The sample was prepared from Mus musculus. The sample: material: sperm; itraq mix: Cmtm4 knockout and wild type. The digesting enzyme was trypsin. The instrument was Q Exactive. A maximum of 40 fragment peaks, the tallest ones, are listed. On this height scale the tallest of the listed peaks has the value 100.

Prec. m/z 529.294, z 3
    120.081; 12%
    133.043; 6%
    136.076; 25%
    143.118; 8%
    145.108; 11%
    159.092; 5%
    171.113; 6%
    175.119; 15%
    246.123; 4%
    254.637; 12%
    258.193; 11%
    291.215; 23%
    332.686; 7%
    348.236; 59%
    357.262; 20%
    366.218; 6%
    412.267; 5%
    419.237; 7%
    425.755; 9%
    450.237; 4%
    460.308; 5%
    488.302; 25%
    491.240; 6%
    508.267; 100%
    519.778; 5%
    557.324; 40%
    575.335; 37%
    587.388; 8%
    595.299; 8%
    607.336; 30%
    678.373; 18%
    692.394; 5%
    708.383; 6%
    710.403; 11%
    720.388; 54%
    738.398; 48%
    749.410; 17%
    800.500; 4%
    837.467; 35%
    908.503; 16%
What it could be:
1. (+144.10)-LVMSYVAAVC(+57.02)GK(+144.10) - 99%
Mods: an iTRAQ 4-plex tag on the N-terminus, carbamidomethylation on C10 and an iTRAQ 4-plex tag on K12
Elemental formula: C65[13C]6H120N16[15N]2O18S2
Matched intensity: 86%
Observed mass: 1584.860 Da
Order not shown by the fragments: none
Annotation:
    120.081; 12% (none)
    133.043; 6% (immonium C(cam))
    136.076; 25% (immonium Y)
    143.118; 8% (internal VA-CO)
    145.108; 11% (intact tag)
    159.092; 5% (none)
    171.113; 6% (internal VA)
    175.119; 15% (none)
    246.123; 4% (y3-NH3²⁺)
    254.637; 12% (y3²⁺)
    258.193; 11% (b1)
    291.215; 23% (y1)
    332.686; 7% (none)
    348.236; 59% (y2)
    357.262; 20% (b2)
    366.218; 6% (none)
    412.267; 5% (none)
    419.237; 7% (none)
    425.755; 9% (none)
    450.237; 4% (none)
    460.308; 5% (a3)
    488.302; 25% (b3)
    491.240; 6% (y3-NH3)
    508.267; 100% (y3)
    519.778; 5% (none)
    557.324; 40% (b4-H2O)
    575.335; 37% (b4)
    587.388; 8% (none)
    595.299; 8% (none)
    607.336; 30% (y4)
    678.373; 18% (y5)
    692.394; 5% (none)
    708.383; 6% (none)
    710.403; 11% (a5)
    720.388; 54% (b5-H2O)
    738.398; 48% (b5)
    749.410; 17% (y6)
    800.500; 4% (none)
    837.467; 35% (b6)
    908.503; 16% (b7)